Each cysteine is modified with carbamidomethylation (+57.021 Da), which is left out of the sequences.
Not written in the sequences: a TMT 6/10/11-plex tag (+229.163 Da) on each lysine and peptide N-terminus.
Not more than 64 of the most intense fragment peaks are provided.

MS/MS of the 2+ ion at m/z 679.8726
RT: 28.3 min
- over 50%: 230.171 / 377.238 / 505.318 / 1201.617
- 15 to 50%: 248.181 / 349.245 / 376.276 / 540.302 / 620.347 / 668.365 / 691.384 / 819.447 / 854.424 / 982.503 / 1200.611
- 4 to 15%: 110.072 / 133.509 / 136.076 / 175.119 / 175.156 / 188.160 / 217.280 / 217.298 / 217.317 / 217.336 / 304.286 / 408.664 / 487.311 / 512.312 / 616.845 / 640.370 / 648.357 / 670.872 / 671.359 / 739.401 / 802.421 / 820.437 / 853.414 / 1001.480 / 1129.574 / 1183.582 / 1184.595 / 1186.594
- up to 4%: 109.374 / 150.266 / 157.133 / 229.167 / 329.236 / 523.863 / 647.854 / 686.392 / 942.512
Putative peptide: FYQADEK, probability 0.99
Chemical formula: C57[13C]8H97N11[15N]2O18; Theoretical neutral mass: 1357.7284 Da; Mass error: +1.7 ppm; Intensity explained: 62%; Bond coverage: 6 of 6; Organism: Rattus norvegicus; Measured neutral mass: 1357.731 Da; Termini: one end was not made by the enzyme; Residues whose order the peaks leave open: none
Peak identities:
m/z 136.076: immonium Y
m/z 230.171: tag ion
m/z 349.245: a1
m/z 376.276: y1
m/z 377.238: b1
m/z 487.311: y2-H2O
m/z 505.318: y2
m/z 512.312: a2
m/z 540.302: b2
m/z 620.347: y3
m/z 640.370: a3
m/z 668.365: b3
m/z 670.872: prec-H2O++
m/z 671.359: prec-NH3++
m/z 691.384: y4
m/z 739.401: b4
m/z 802.421: y5-NH3
m/z 819.447: y5
m/z 854.424: b5
m/z 982.503: y6

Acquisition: The specimen is from Rattus norvegicus. The sample: material: adenohypophysis; multiplexed conditions: negative control and GnRH (gonadorelin) treated. Digestion enzyme: trypsin. Instrument and fragmentation method: Q Exactive HF, HCD.